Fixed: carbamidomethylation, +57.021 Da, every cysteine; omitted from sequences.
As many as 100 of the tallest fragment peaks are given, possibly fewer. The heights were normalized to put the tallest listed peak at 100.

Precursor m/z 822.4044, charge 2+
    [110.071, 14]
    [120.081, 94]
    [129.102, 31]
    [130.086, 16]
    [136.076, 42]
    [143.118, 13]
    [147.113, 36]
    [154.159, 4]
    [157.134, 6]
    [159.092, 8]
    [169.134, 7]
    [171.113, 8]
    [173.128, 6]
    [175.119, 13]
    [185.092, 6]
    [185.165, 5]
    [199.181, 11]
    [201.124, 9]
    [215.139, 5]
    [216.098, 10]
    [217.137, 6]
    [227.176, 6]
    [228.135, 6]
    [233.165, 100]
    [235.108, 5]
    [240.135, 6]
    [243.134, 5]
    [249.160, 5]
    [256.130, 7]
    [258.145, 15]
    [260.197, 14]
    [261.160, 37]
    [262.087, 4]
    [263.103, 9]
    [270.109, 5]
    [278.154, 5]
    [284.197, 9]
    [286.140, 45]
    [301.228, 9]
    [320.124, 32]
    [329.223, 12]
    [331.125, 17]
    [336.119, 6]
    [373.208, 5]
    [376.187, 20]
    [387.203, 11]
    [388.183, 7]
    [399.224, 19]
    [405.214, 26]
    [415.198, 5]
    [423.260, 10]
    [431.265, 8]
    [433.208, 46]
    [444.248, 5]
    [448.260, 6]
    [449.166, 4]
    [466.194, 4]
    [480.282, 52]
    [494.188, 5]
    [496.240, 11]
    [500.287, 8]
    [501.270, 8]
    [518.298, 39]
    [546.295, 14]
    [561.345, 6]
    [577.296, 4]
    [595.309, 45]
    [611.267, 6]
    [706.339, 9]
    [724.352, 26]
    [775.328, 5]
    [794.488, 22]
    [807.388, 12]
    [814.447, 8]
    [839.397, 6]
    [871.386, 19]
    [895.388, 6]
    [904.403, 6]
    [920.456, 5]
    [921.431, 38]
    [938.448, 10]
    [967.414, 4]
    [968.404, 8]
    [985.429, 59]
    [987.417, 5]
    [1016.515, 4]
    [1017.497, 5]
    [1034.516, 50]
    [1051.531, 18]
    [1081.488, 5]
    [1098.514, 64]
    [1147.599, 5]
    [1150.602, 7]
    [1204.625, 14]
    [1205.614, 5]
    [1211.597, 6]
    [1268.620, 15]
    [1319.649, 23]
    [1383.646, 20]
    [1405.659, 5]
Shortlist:
  LFDGIINM(+15.99)EN(+0.98)GYIK 0.99
PTMs: oxidation on M8 and deamidation on N10
Monoisotopic mass: 1642.7913 Da
Precursor mass error: +1.8 ppm
Matched intensity: 75%
Order not fixed by the main ion series: L1-F2
Ion assignments:
233.17  a(2)
120.08  Imm-F
1098.51  y(9)
985.43  y(8)
480.28  y(4)
1034.52  y(9)-CH4SO
433.21  b(4)
595.31  y(5)
286.14  internal DGI
136.08  Imm-Y
518.30  a(5)
921.43  y(8)-CH4SO
261.16  b(2)
147.11  y(1)
320.12  internal FDG
129.10  y(1)-H2O
405.21  a(4)
724.35  y(6)
1319.65  y(12)-CH4SO
1383.65  y(12)
376.19  b(3)
871.39  y(7)
399.22  internal DGII
130.09  y(1)-NH3
1268.62  y(11)
260.20  y(2)
546.30  b(5)
1204.63  y(11)-CH4SO
143.12  internal GI-CO
807.39  y(7)-CH4SO
199.18  internal II-CO
423.26  y(3)
284.20  internal GII
263.10  internal FD
706.34  y(6)-H2O
171.11  internal GI
968.40  y(8)-NH3
336.12  internal N(+0.98)GY
227.18  internal II
228.14  internal IN
1211.60  y(10)
1147.60  y(10)-CH4SO
920.46  b(8)
1081.49  y(9)-NH3
235.11  internal FD-CO
415.20  b(4)-H2O
967.41  y(8)-H2O
262.09  internal NM(+15.99)

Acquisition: For digestion, trypsin was used. MS/MS on Orbitrap Exploris 480, fragmentation by HCD.